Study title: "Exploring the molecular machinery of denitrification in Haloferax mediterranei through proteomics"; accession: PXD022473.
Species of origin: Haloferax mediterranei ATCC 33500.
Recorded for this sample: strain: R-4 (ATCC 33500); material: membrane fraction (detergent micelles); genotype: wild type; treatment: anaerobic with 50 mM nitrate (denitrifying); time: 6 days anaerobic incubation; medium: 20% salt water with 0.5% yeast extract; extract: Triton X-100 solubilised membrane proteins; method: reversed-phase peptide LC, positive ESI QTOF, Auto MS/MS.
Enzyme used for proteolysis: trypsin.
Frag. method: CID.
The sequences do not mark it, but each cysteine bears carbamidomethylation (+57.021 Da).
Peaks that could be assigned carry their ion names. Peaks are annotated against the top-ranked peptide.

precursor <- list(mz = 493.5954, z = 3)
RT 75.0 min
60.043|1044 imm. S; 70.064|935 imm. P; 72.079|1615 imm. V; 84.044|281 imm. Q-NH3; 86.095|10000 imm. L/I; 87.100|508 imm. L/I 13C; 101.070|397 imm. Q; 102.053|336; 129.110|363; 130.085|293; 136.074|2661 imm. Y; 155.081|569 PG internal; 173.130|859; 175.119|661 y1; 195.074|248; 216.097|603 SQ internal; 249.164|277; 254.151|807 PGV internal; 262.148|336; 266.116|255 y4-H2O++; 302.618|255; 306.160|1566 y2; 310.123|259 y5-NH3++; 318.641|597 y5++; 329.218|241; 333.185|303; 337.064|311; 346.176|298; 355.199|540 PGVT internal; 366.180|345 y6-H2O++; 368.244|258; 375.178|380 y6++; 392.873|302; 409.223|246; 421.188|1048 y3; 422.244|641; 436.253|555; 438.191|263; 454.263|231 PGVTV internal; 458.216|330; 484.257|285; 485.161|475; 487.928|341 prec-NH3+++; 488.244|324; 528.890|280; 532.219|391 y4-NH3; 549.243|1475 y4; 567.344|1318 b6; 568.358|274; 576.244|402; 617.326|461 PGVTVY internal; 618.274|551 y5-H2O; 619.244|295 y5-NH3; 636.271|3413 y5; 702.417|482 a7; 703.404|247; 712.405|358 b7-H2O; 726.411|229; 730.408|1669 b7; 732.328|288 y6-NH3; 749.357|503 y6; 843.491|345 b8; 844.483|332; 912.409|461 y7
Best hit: LPGVTVYLSQDMR, 0.99
Modified residues: none; Elemental formula: C65H107N17O20S; Monoisotopic mass: 1477.7599 Da; Error: +3.0 ppm; Share of listed intensity explained: 80%; Observed mass: 1477.764 Da